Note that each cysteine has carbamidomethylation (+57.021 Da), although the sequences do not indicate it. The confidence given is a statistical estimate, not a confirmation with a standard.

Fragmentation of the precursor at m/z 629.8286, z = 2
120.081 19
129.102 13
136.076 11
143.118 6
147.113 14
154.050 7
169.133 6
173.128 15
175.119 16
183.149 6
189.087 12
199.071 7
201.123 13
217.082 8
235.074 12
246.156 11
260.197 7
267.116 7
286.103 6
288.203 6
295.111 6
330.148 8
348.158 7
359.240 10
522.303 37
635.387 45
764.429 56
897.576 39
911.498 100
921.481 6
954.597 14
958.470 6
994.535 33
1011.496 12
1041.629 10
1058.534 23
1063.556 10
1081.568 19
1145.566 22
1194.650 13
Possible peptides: {"LSMYEIYIAR": "secure, 99%"}
Modified residues: none; Formula: C58H91N13O16S; Mass error: -0.1 ppm; Bonds covered: 8 of 9; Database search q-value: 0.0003; Observed mass: 1257.643 Da
Fragment assignments: 175.119: y1, 246.156: y2, 359.240: y3, 522.303: y4, 635.387: y5, 764.429: y6, 1058.534: y8, 1145.566: y9, 201.123: b2, 173.128: a2, 136.076: Imm-Y

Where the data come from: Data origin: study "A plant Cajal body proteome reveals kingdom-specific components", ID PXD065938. organism=Nicotiana benthamiana. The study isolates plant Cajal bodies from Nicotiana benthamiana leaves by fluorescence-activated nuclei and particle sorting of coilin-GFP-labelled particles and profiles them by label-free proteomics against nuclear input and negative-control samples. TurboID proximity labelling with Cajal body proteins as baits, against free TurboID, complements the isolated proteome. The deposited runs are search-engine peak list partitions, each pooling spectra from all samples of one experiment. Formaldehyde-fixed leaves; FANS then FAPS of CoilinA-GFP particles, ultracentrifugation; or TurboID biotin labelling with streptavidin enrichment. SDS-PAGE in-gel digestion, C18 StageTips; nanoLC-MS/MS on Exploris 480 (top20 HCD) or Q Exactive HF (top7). Conditions of this sample: material: leaf nuclear fractions and isolated Cajal bodies; extract: fluorescence-activated sorted nuclei and particles, crosslink reversed; method: label-free, Orbitrap Exploris 480, top20 HCD; pooled peak list. The digestion used trypsin. Processing: isotope clusters collapsed and converted to charge 1; other peaks left as measured.